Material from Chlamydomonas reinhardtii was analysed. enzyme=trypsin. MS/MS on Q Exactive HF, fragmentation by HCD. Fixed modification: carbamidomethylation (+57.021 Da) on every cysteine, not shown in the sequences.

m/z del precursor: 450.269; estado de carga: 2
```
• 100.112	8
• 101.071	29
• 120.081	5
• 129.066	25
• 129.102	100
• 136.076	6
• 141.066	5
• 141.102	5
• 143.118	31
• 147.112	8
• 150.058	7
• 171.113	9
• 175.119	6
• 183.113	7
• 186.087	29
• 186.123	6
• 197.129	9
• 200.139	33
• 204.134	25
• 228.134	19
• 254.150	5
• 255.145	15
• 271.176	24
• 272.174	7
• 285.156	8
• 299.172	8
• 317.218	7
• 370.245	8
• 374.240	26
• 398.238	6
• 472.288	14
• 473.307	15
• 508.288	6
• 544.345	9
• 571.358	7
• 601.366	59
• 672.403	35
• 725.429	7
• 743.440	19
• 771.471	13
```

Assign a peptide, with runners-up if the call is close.
GAGLGAVGLGK
Chance of being right: 99%

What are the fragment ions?
a2 101.071; b2 129.066; y1-H2O 129.102; y1 147.112; b3 186.087; y2-H2O 186.123; y2 204.134; int. GLG 228.134; a4 271.176; int. GAVG 285.156; b4 299.172; y3 317.218; y4 374.240; y5 473.307; b7-H2O 508.288; y6 544.345; y7 601.366; y9 771.471